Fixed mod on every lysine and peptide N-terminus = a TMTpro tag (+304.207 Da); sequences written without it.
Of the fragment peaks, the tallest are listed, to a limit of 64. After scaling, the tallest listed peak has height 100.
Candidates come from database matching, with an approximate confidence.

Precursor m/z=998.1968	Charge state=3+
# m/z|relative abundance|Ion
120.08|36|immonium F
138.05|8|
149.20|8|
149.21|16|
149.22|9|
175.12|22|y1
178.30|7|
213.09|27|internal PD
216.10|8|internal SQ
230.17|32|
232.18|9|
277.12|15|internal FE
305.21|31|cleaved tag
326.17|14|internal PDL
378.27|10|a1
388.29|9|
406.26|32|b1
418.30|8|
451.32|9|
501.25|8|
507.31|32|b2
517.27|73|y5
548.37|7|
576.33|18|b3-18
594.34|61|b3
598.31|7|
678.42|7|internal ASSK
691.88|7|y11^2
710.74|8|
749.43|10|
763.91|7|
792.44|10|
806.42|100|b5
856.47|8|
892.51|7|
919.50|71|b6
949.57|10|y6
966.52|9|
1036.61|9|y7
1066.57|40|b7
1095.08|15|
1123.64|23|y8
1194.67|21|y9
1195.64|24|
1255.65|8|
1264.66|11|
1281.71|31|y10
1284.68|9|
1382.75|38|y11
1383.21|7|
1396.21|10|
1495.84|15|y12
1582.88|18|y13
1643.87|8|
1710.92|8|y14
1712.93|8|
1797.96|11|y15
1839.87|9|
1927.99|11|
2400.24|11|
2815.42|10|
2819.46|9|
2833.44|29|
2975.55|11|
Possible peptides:
1. TTSPDLFESQSLTSASSKPSSAR (0.99)
Mods: only the fixed ones | Monoisotopic mass: 2991.5646 Da | Precursor mass error: +1.3 ppm | Share of listed intensity explained: 67% | Backbone bonds with an ion: 18 of 22 | Organism: Mus musculus | Neutral mass: 2991.569 Da | Stretches of unproven order: P4-D5, P19-A22

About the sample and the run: Sample from Mus musculus. The enzyme used for digestion was trypsin. Spectrometer: Orbitrap Fusion Lumos.